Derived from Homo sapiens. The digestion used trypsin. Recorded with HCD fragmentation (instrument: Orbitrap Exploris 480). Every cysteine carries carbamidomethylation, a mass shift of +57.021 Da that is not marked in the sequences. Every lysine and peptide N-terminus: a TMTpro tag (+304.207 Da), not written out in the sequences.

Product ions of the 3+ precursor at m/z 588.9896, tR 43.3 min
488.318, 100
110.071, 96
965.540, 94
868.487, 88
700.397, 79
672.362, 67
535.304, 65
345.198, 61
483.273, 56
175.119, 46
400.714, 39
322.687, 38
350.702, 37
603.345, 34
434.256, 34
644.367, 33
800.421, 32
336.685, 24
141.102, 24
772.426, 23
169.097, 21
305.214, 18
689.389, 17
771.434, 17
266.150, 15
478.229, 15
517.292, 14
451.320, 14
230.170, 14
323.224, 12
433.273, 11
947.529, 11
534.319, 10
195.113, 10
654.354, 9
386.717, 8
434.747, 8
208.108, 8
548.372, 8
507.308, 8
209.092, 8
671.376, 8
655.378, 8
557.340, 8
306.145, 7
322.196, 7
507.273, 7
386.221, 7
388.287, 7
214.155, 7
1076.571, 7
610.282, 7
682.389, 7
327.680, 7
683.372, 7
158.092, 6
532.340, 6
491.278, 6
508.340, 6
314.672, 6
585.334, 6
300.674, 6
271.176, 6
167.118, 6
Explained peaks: y(1) at 175.119; y(4) at 488.318; y(5) at 603.345; y(6) at 700.397; y(6)++ at 350.702; y(7) at 771.434; y(7)++ at 386.221; y(8) at 868.487; y(8)++ at 434.747; y(9) at 965.540; y(9)++ at 483.273; b(1) at 434.256; b(2) at 535.304; b(3) at 672.362; b(3)++ at 336.685; b(4) at 800.421; b(4)++ at 400.714; y(1)-NH3 at 158.092; y(2)-NH3 at 271.176; y(5)-H2O at 585.334; y(6)-H2O at 682.389; y(6)-NH3 at 683.372; y(9)-H2O at 947.529; y(10)-NH3 at 1076.571; b(2)-H2O at 517.292; b(3)-H2O at 654.354; b(3)-H2O++ at 327.680; a(2) at 507.308; a(3) at 644.367; a(4) at 772.426; int PA-CO at 141.102; int PP-CO at 167.118; int PA at 169.097; int PP at 195.113; int PPA at 266.150; int PPAPN(deam) at 478.229; imm H at 110.071; whole tag at 305.214
Possible sequences:
#1 Q(deam)THQPPAPN(deam)SLIR | almost certain, 99%
Modified residues: deamidation on Q1 and deamidation on N9
Chemical formula: C71[13C]7H126N20[15N]2O24
Theoretical neutral mass: 1763.9491 Da
Share of listed intensity explained: 79%
Cleavages seen: 10 of 12
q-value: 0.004
Source protein: Complement C1q subcomponent subunit C (C1QC, P02747)
Position in protein: 127-139
Protein's organism: Homo sapiens
Observed mass: 1763.947 Da